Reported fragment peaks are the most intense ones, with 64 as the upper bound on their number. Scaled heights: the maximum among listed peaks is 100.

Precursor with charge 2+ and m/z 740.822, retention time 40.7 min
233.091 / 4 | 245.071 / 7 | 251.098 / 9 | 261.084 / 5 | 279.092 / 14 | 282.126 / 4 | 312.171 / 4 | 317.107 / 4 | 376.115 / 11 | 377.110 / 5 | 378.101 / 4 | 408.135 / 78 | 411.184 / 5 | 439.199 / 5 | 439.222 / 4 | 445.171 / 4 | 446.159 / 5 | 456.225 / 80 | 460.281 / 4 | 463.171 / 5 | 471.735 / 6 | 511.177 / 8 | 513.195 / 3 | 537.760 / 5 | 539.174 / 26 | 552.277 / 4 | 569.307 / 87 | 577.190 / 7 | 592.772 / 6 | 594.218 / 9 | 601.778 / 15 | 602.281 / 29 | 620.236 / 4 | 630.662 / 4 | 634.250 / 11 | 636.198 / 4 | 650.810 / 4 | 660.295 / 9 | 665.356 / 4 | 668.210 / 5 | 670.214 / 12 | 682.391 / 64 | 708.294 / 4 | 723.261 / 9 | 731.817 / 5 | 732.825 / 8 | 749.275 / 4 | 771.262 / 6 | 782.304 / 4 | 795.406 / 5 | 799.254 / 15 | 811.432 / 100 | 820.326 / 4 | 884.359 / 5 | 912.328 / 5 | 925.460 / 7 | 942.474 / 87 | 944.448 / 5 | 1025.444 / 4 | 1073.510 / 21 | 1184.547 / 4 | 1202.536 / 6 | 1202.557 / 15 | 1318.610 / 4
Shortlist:
1. YDEMMELLGSHR (confidence 99%)
Modifications: none
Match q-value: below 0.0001
Precursor neutral mass: 1479.629 Da
Marked peaks: 245.071 -> int. DE, 251.098 -> a2, 261.084 -> b2-H2O, 279.092 -> b2, 312.171 -> y2, 376.115 -> int. DEM, 408.135 -> b3, 439.199 -> y4-NH3, 456.225 -> y4, 471.735 -> y8²⁺, 511.177 -> a4, 539.174 -> b4, 552.277 -> y5-NH3, 569.307 -> y5, 592.772 -> y10-H2O²⁺, 601.778 -> y10²⁺, 670.214 -> b5, 682.391 -> y6, 731.817 -> prec-H2O²⁺, 771.262 -> a6, 799.254 -> b6, 811.432 -> y7, 912.328 -> b7, 942.474 -> y8, 1073.510 -> y9, 1184.547 -> y10-H2O, 1202.557 -> y10

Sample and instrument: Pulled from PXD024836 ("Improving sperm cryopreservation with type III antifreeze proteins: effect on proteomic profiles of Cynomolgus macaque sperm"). Sample conditions: organism: Macaca fascicularis; material: sperm. The digest was prepared with trypsin. Data acquired on timsTOF Pro.